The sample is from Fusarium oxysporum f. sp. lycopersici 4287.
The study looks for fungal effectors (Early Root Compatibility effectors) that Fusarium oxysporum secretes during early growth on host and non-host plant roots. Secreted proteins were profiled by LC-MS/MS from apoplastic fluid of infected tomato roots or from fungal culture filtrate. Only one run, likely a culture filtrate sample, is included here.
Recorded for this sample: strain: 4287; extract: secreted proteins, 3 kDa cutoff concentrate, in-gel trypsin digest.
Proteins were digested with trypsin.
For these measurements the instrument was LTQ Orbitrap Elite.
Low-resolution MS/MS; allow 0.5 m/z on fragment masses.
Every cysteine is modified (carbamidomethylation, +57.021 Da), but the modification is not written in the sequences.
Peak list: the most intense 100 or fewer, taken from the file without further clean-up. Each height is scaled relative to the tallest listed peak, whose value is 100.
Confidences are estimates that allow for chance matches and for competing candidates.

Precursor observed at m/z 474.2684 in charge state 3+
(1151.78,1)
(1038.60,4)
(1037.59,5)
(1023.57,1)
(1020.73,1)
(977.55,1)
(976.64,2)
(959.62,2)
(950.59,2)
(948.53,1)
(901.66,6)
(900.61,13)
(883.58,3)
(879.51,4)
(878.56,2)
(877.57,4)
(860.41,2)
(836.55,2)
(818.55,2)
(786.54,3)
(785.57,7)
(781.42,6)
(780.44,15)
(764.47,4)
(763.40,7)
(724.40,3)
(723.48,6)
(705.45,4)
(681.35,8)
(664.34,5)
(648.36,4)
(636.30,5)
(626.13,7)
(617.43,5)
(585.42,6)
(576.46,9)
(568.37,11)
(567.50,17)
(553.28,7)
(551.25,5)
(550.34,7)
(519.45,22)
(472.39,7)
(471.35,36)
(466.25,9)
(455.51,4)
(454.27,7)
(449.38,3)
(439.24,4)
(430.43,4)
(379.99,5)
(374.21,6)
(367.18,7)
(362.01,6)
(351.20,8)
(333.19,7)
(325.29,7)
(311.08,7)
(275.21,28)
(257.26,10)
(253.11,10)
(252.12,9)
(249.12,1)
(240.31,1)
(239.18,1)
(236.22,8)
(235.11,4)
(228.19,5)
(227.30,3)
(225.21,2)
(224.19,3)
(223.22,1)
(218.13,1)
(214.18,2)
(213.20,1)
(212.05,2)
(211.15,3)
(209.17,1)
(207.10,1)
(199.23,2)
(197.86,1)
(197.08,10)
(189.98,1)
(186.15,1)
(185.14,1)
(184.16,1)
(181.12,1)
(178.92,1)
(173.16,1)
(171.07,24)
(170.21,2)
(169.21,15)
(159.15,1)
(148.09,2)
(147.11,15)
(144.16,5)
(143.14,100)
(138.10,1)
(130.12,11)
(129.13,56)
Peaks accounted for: y1-H2O (129.13), a2 (143.14), y1 (147.11), b2 (171.07), y4++ (236.22), b3-H2O or b5-H2O++ (252.12), y2-H2O (257.26), y2 (275.21), b4-NH3 (367.18), y3 (374.21), y4-NH3 (454.27), y4 (471.35), y4 iso1 (472.39), y9++ (519.45), y10-H2O++ or y5-H2O (567.50), y10++ (576.46), y5 (585.42), b6 (636.30), b7 (723.48), b7 iso1 (724.40), y7 (785.57), y7 iso1 (786.54), b8 (836.55), y8 (900.61), y8 iso1 (901.66), y9 (1037.59), y9 iso1 (1038.60)
Interpretation: AVVNHDSLNPVKK
How sure: 99%
Alternative assignments: none found
PTMs: none; Chemical formula: C62H105N19O19; Matched intensity: 60%; Precursor neutral mass: 1419.783 Da; Residues the ladder does not order: A1-V2